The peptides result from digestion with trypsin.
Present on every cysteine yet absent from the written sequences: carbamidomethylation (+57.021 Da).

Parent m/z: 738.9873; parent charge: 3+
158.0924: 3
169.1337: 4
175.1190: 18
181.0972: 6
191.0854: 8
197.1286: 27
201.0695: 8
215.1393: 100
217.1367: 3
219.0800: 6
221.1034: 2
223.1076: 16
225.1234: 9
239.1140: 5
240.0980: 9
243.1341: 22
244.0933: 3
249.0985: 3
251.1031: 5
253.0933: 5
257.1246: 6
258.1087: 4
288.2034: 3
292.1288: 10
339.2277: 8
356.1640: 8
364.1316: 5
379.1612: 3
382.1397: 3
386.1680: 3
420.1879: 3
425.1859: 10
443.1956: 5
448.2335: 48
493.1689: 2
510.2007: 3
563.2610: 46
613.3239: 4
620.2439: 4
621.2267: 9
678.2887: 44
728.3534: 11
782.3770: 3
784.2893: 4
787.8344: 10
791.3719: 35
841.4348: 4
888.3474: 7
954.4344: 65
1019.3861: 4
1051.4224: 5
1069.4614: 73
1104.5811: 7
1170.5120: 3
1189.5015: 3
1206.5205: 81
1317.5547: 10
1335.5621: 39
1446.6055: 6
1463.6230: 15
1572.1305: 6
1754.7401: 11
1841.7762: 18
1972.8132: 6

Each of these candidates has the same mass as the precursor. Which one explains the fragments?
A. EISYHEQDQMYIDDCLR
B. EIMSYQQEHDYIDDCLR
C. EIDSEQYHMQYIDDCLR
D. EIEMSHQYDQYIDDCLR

B, i.e. EIMSYQQEHDYIDDCLR.

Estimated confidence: very high, 99%
Fragment ions: 175.12 y1 | 288.20 y2 | 448.23 y3 | 563.26 y4 | 678.29 y5 | 791.37 y6 | 954.43 y7 | 1069.46 y8 | 1206.52 y9 | 1335.56 y10 | 1463.62 y11 | 1754.74 y13 | 1841.78 y14 | 1972.81 y15 | 243.13 b2 | 158.09 y1-NH3 | 1189.50 y9-NH3 | 1317.55 y10-H2O | 1446.61 y11-NH3 | 787.83 y12-NH3 2+ | 225.12 b2-H2O | 356.16 b3-H2O | 443.20 b4-H2O | 215.14 a2 | 191.09 internal MS-CO | 201.07 internal MS-H2O | 219.08 internal MS | 223.11 internal SY-CO | 240.10 internal QE-H2O | 251.10 internal SY | 253.09 internal HD | 257.12 internal QQ | 258.11 internal QE | 292.13 internal YQ | 379.16 internal SYQ | 386.17 internal QQE | 420.19 internal YQQ | 510.20 internal MSYQ